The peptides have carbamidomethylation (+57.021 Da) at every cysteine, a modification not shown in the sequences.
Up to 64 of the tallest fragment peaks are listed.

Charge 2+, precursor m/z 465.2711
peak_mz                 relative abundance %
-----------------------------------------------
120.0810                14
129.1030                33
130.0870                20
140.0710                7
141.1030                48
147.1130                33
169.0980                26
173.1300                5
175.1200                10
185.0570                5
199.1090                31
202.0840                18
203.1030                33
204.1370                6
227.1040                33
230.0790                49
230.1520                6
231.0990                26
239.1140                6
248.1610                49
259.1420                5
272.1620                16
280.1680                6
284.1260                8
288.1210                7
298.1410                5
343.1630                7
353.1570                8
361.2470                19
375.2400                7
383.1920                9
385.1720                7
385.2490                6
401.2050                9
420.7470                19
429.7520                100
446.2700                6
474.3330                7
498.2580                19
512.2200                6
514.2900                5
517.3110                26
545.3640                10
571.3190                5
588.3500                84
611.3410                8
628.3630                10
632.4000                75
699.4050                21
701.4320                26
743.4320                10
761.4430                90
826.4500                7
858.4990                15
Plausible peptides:
#1 APESALITK (confidence 99%)
PTMs: none
Precursor mass error: +5.1 ppm
Share of listed intensity explained: 62%
Cleavages seen: 8 of 8
Order not shown by the fragments: none
Fragment assignments:
147.1130,y1
248.1610,y2
361.2470,y3
474.3330,y4
545.3640,y5
632.4000,y6
761.4430,y7
858.4990,y8
429.7520,y8++
169.0980,b2
298.1410,b3
385.1720,b4
129.1030,y1-H2O
130.0870,y1-NH3
230.1520,y2-H2O
743.4320,y7-H2O
420.7470,y8-H2O++
141.1030,a2
199.1090,PE-CO internal
227.1040,PE internal
272.1620,SAL internal
288.1210,ESA internal
385.2490,SALI internal
401.2050,ESAL internal
498.2580,PESAL internal
611.3410,PESALI internal

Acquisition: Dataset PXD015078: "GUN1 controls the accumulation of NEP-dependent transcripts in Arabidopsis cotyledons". Species sampled: Arabidopsis thaliana. Recorded for this sample: strain: Col-0; genotype: wild type; material: seedlings (cotyledons); treatment: lincomycin; time: 6 days after sowing; extract: soluble protein fraction. Digested with trypsin. Instrument for these spectra: Q Exactive.